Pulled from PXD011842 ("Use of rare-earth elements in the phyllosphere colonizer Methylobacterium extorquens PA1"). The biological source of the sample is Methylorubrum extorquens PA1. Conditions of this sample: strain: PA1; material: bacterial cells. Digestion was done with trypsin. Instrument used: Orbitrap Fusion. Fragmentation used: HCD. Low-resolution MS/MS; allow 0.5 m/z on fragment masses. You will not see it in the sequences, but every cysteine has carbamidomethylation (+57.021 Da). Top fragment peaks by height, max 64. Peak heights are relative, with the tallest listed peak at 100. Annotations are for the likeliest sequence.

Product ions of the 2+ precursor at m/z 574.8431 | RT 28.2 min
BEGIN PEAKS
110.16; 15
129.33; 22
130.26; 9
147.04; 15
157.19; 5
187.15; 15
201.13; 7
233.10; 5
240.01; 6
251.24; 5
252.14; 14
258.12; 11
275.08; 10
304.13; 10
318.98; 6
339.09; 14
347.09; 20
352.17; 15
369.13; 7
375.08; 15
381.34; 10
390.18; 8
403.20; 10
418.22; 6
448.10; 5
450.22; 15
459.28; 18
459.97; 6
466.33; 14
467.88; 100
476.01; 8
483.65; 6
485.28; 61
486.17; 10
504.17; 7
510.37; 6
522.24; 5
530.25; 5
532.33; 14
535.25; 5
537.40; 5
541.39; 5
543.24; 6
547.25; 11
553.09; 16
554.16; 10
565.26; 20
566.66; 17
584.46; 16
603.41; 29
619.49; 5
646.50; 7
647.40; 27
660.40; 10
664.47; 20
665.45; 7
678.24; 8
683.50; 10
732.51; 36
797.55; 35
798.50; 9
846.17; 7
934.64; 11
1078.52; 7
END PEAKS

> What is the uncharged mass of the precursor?
1147.672 Da = 2 × (m/z − 1.00728).

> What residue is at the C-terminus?
Residue: lysine (K).

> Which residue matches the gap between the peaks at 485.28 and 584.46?
The match is valine (V): gap 99.18, residue mass 99.07.

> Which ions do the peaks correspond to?
147.04  y(1) +K
275.08  y(2) +Q
485.28  y(4) +PL
584.46  y(5) +V
683.50  y(6) +V
797.55  y(7) +N
934.64  y(8) +H
467.88  y(8)^2
352.17  b(3) +TLH
466.33  b(4) +N
565.26  b(5) +V
664.47  b(6) +V
381.34  b(7)^2 +P
258.12  y(2)-NH3
448.10  b(4)-H2O
547.25  b(5)-H2O
646.50  b(6)-H2O
647.40  b(6)-NH3
187.15  a(2)
537.40  a(5)
566.66  parent-NH3^2
110.16  imm(H)
486.17  y(4) iso1
798.50  y(7) iso1

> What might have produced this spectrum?
TLHNVVPLQK [99%]

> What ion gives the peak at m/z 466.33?
m/z 466.33 is identified as b(4), representing the first 4 residues (TLHN), charge 1+.

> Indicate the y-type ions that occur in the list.
y1, y2, y4, y5, y6, y7 and y8.

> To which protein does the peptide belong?
Aminotransferase (BK022_11940, A0A1S1P5F4), residues 395 to 404.

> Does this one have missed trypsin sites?
No missed sites.